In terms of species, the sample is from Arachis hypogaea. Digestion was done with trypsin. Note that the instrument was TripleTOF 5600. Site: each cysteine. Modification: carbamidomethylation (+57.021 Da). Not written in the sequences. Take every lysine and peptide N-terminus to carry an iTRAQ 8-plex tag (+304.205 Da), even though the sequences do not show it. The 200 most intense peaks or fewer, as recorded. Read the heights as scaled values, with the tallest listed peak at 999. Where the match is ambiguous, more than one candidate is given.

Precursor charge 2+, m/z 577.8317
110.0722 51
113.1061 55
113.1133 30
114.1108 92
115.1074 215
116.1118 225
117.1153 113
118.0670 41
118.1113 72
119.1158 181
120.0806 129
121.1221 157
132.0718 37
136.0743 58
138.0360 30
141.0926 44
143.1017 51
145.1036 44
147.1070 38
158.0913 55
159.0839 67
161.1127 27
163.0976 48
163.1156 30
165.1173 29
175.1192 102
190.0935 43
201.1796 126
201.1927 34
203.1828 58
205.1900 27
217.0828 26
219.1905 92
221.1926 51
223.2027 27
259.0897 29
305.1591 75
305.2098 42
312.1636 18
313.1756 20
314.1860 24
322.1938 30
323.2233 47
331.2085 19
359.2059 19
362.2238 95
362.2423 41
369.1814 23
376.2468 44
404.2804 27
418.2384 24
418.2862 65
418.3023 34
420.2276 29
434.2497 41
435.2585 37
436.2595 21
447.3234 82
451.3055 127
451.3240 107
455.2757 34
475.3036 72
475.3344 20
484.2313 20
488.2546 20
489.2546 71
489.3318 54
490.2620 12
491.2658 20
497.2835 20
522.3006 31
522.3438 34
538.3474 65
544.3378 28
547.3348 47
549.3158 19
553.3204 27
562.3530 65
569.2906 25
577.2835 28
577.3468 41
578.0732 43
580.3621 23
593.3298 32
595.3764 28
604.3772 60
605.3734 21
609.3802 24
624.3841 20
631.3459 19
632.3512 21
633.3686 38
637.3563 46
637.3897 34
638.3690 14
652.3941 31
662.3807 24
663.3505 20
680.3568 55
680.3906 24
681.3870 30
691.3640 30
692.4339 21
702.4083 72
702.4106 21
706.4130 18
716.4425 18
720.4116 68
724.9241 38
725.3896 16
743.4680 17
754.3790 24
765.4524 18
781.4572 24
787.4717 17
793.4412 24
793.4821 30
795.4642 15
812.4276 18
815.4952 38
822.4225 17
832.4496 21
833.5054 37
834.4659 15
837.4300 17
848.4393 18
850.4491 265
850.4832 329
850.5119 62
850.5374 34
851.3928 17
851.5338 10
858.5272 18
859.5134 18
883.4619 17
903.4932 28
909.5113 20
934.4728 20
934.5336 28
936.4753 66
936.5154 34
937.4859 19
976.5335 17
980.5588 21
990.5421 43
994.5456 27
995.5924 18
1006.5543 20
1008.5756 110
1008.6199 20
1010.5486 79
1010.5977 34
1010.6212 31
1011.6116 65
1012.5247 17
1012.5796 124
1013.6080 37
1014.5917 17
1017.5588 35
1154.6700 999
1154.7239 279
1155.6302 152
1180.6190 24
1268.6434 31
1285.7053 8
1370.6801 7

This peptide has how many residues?
8 residues in total.

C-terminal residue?
Arginine (R)

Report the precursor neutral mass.
1153.649 Da; that is (m/z − 1.00728) times 2.

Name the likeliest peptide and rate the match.
GISASLFR - 0.99

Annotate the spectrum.
113.1061 [reporter], 113.1133 [reporter], 114.1108 [reporter], 115.1074 [reporter], 116.1118 [reporter], 117.1153 [reporter], 118.1113 [reporter], 119.1158 [reporter], 121.1221 [reporter], 158.0913 [y1-NH3], 175.1192 [y1], 305.1591 [y2-NH3], 305.2098 [intact tag], 322.1938 [y2], 362.2423 [b1], 418.2384 [y3-NH3], 435.2585 [y3], 436.2595 [y3 M+1], 447.3234 [a2], 475.3036 [b2], 522.3006 [y4], 544.3378 [b3-H2O], 562.3530 [b3], 593.3298 [y5], 633.3686 [b4], 662.3807 [y6-H2O], 663.3505 [y6-NH3], 680.3568 [y6], 702.4083 [b5-H2O], 720.4116 [b5], 793.4412 [y7], 815.4952 [b6-H2O], 833.5054 [b6], 980.5588 [b7], 1154.6700 [prec]